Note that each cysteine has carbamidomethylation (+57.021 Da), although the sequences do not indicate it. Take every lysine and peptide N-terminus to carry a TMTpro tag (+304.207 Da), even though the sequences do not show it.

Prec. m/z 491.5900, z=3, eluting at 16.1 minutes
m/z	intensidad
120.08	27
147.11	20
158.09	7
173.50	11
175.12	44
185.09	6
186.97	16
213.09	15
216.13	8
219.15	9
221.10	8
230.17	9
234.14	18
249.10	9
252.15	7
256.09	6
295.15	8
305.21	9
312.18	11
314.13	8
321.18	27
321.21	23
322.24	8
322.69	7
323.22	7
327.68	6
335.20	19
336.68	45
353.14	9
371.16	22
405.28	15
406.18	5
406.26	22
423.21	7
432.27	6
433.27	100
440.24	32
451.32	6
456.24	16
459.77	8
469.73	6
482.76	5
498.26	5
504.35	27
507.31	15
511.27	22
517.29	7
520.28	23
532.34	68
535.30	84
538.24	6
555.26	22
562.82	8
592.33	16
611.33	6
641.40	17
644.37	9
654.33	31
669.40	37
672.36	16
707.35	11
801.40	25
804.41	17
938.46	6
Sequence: TEHFVDQHR
Estimated probability: 0.99
Also possible: none
Mods: only the fixed ones; Elemental formula: C58[13C]7H98N18[15N]2O19; Theoretical neutral mass: 1471.7493 Da; Intensity explained: 39%; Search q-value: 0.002; Protein: Apoptosis-associated speck-like protein containing a CARD (Pycard, Q8CHK8); Species: Rattus norvegicus; Order not fixed by the main ion series: none
Fragment ions: 175.12 [y1] | 312.18 [y2] | 440.24 [y3] | 555.26 [y4] | 654.33 [y5] | 801.40 [y6] | 938.46 [y7] | 469.73 [y7++] | 406.26 [b1] | 535.30 [b2] | 672.36 [b3] | 336.68 [b3++] | 158.09 [y1-NH3] | 295.15 [y2-NH3] | 423.21 [y3-NH3] | 538.24 [y4-NH3] | 517.29 [b2-H2O] | 327.68 [b3-H2O++] | 507.31 [a2] | 644.37 [a3] | 120.08 [imm(F)] | 305.21 [cleaved tag]

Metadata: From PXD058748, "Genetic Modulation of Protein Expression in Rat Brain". The sample derives from Rattus norvegicus. Sample details: material: whole brain. Digest: trypsin. Fragmentation: HCD; instrument: Orbitrap Fusion.